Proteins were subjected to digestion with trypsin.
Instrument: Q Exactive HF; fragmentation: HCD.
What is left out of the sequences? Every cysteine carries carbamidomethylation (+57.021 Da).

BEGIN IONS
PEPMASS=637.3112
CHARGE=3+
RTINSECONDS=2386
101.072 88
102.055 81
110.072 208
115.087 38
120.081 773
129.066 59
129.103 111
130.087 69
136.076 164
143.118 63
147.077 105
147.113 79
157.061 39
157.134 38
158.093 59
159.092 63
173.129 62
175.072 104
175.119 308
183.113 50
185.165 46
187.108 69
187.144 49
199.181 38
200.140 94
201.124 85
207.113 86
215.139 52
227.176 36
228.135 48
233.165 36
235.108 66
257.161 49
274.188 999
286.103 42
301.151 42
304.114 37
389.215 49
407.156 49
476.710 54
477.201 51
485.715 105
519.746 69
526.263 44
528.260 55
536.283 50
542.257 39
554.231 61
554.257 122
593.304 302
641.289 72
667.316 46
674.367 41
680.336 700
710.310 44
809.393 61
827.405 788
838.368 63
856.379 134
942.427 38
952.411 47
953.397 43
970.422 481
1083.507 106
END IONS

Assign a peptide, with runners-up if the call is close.
- SSQ[Deamidated]LHSSQNIFSGFDVR - firm

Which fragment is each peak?
175.119: y1
274.188: y2
389.215: y3
536.283: y4
593.304: y5
680.336: y6
827.405: y7
175.072: b2
304.114: b3
554.257: b5
641.289: b6
856.379: b8
970.422: b9
485.715: b9^2
1083.507: b10
542.257: b10^2
158.093: y1-17
257.161: y2-17
809.393: y7-18
157.061: b2-18
286.103: b3-18
710.310: b7-18
838.368: b8-18
952.411: b9-18
953.397: b9-17
476.710: b9-18^2
477.201: b9-17^2
147.077: a2
526.263: a5
942.427: a9
200.140: internal NI-28
207.113: internal FS-28
228.135: internal NI
235.108: internal FS
407.156: internal SGFD
101.072: immonium Q
110.072: immonium H
120.081: immonium F

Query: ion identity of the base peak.
Ion y2 is the peak at m/z 274.188: the last 2 residues (VR), charge 1+.

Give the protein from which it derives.
Triticin (B2CGM5, Triticum aestivum), residues 211 to 227; number of other genes with the same peptide: 8.

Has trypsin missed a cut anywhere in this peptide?
No missed cleavages.

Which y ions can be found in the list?
y1, y2, y3, y4, y5, y6 and y7.